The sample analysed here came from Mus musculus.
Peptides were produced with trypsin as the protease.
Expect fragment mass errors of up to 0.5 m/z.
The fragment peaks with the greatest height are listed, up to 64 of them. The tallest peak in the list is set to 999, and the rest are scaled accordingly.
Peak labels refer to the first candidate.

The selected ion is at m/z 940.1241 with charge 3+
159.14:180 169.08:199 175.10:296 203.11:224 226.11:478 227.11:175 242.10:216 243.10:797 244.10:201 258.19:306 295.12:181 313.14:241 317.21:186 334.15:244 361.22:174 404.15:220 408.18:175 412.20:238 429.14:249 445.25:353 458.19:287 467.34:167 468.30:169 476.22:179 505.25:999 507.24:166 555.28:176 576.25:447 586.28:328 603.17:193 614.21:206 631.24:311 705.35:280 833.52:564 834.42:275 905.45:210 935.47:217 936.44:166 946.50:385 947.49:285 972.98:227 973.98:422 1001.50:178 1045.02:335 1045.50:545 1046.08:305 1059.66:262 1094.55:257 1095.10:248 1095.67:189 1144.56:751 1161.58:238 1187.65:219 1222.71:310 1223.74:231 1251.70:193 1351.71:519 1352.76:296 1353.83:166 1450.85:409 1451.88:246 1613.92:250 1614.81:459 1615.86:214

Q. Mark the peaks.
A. 408.18 (y3); 505.25 (y4); 576.25 (y5); 705.35 (y6); 833.52 (y7); 946.50 (y8); 1059.66 (y9); 1222.71 (y10); 1351.71 (y11); 1450.85 (y12); 1613.92 (y13); 972.98 (y16^2); 1001.50 (y17^2); 1045.50 (y18^2); 1094.55 (y19^2); 1251.70 (y21^2); 203.11 (b2); 317.21 (b3); 445.25 (b4); 631.24 (b5); 614.21 (b5-17); 175.10 (a2); 1187.65 (y20^2 or b11-18); 159.14 (imm(W)); 834.42 (y7 isotope); 947.49 (y8 isotope); 1223.74 (y10 isotope); 1352.76 (y11 isotope); 1451.88 (y12 isotope)

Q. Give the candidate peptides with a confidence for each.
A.
1. AMNQWVSGPAYYVEYLIKEAPC(cam)TK 0.99

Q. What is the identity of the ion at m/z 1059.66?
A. The ion observed at m/z 1059.66 is y9. It represents the last 9 residues (LIKEAPCTK), charge 1+.